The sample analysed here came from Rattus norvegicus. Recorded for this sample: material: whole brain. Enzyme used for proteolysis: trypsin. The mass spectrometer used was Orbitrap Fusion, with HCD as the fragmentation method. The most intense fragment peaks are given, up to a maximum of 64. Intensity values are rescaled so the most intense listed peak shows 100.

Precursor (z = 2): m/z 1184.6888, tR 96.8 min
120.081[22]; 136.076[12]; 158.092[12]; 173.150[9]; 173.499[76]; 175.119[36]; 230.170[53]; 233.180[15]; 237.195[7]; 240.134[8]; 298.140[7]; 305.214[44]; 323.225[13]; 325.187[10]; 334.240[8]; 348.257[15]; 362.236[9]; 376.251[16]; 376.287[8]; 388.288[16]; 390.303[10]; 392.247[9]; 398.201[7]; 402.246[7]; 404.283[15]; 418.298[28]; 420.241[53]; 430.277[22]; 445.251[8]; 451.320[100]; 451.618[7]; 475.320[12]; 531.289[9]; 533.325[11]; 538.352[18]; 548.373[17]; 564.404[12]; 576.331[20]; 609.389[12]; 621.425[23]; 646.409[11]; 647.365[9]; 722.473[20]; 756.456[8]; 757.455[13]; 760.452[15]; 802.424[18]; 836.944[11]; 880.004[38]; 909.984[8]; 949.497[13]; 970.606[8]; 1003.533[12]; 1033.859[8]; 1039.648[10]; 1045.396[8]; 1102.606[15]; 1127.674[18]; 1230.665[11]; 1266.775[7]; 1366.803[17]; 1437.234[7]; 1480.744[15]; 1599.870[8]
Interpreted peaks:
* 451.32 = y1 +K(tmtpro)
* 538.35 = y2 +S
* 609.39 = y3 +A
* 756.46 = y4 +F
* 1039.65 = y7 +GLL
* 1266.78 = y9 +QV
* 420.24 = b1 +(tmtpro)-D
* 533.33 = b2 +L
* 646.41 = b3 +L
* 760.45 = b4 +N
* 1003.53 = b6 +EN
* 1102.61 = b7 +V
* 1230.67 = b8 +Q
* 392.25 = a1
* 120.08 = immonium F
* 305.21 = whole tag
Candidate: (tmtpro)-DLLNENVQVGLLFASK(tmtpro), high, 99%
Monoisotopic mass: 2367.3659 Da; Precursor error: -1.2 ppm; Matched intensity: 33%; Backbone bonds with an ion: 12 of 15; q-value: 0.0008; Protein: Synaptic vesicular amine transporter (Slc18a2, Q01827); Position in protein: 124-139; Neutral mass: 2367.363 Da; Residues the ladder does not order: E5-N6, G10-L12